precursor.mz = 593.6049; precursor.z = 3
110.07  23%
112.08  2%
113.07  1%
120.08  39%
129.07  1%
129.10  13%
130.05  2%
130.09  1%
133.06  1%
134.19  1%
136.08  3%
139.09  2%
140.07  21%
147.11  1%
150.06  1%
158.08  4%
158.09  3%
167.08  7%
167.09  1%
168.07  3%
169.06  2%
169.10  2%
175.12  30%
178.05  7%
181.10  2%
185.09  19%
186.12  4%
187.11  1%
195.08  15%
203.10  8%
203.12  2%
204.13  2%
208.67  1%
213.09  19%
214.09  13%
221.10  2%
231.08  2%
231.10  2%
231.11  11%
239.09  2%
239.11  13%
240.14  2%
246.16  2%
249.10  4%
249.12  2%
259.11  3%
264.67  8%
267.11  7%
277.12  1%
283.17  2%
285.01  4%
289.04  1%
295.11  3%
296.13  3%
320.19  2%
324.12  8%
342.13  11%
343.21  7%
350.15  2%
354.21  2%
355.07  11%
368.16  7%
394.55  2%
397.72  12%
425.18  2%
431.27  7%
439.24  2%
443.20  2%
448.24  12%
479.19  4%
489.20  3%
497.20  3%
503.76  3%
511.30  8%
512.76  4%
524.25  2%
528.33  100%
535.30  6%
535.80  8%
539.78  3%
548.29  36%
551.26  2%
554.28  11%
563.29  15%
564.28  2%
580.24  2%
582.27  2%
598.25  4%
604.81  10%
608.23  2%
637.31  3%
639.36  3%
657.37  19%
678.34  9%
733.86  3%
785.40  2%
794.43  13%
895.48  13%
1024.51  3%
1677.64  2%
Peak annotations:
110.07  imm(H)
120.08  imm(F)
158.09  y1-NH3
175.12  y1
186.12  internal GK
203.10  a2
213.09  b2-H2O
221.10  internal TH-H2O
231.10  b2
239.11  internal TH
246.16  y2
249.12  internal EF-CO
259.11  internal EF-H2O
264.67  y5 2+
267.11  internal HE
277.12  internal EF
295.11  internal FM(+15.99)
320.19  y6-H2O 2+
342.13  b3-H2O
368.16  internal ETH
397.72  y7 2+
431.27  y4
439.24  y8-H2O 2+
448.24  y8 2+
489.20  b4-H2O
503.76  y9-H2O 2+
511.30  y5-NH3
512.76  y9 2+
528.33  y5
554.28  y10-H2O 2+
563.29  y10 2+
639.36  y6-H2O
657.37  y6
794.43  y7
895.48  y8
1024.51  y9
Top candidate: ETEFM(+15.99)TETHEPGKAR, probability 99%
Elemental formula: C74H115N21O28S | Mass error: -0.7 ppm | Intensity explained: 58%

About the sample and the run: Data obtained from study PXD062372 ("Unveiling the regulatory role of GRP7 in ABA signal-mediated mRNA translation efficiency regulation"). Derived from Arabidopsis thaliana. The sample: material: seedlings, 3 days old; strain: Col-0; genotype: wild type (no FLAG tag); extract: anti-FLAG immunoprecipitate; method: in-gel digest, nanoLC-MS/MS Q Exactive. enzyme=trypsin. Fragmentation technique: HCD.